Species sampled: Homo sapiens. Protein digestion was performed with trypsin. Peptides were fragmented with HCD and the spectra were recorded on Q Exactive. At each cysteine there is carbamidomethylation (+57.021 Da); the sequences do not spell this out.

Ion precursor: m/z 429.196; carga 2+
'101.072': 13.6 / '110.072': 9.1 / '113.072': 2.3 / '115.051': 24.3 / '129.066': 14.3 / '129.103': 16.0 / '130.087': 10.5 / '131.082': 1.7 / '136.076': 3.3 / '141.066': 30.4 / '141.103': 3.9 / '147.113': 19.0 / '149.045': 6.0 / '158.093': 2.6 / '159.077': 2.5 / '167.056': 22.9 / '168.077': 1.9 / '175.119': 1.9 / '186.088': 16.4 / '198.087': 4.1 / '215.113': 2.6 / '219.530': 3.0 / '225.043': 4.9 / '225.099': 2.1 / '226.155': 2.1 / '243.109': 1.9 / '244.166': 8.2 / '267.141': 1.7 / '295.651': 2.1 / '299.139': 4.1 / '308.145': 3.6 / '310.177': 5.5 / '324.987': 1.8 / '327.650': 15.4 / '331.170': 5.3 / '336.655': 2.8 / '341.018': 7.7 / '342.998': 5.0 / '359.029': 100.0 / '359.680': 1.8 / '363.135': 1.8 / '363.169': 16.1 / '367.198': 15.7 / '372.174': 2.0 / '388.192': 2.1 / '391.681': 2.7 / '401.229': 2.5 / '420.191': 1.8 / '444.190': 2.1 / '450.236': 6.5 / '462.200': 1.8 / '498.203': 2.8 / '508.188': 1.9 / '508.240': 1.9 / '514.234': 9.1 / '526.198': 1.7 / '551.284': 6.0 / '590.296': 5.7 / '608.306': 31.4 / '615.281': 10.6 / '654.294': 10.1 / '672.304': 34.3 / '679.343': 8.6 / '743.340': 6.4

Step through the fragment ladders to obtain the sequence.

Since the precursor at m/z 429.196 has charge 2+, its neutral mass is 856.377 Da.

y series, read from the C-terminus, beginning at water plus a proton (19.018):
y1 147.113: +128.095 = K
y2 310.177: +163.064 = Y
y3 367.198: +57.021 = G
y4 514.234: +147.036 = M(+15.99)
y5 615.281: +101.047 = T
y6 672.304: +57.023 = G
y7 743.340: +71.036 = A
How far from the last y ion to MH+? 114.04 = tentatively N, or G + G

Take a proton (1.007) as the start and read the b series from the N-terminus:
b(n) 115.051: +114.044 = tentatively N, or G + G
b(n) 186.088: +71.037 = A
b(n) 243.109: +57.021 = G

The steps fix {114.044}AGTM(ox)GYK, where a mass stands for residues that they leave open.

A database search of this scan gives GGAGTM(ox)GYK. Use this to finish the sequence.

114.044 = GG (calculated 114.043)
Peptide mass: 856.375 Da (calculated).

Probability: 0.99
Assignments: 115.051 is b2, 129.103 is y1-H2O, 130.087 is y1-NH3, 136.076 is immonium Y, 147.113 is y1, 158.093 is a3, 168.077 is b3-H2O, 186.088 is b3, 215.113 is a4, 225.099 is b4-H2O, 243.109 is b4, 299.139 is y5-H2O 2+, 308.145 is y5 2+, 310.177 is y2, 327.650 is y6-H2O 2+, 336.655 is y6 2+, 363.135 is internal GTM(ox)G, 363.169 is y7-H2O 2+, 367.198 is y3, 372.174 is y7 2+, 391.681 is y8-H2O 2+, 420.191 is precursor-H2O 2+, 450.236 is y4-CH4SO, 514.234 is y4, 551.284 is y5-CH4SO, 608.306 is y6-CH4SO, 615.281 is y5, 654.294 is y6-H2O, 672.304 is y6, 679.343 is y7-CH4SO, 743.340 is y7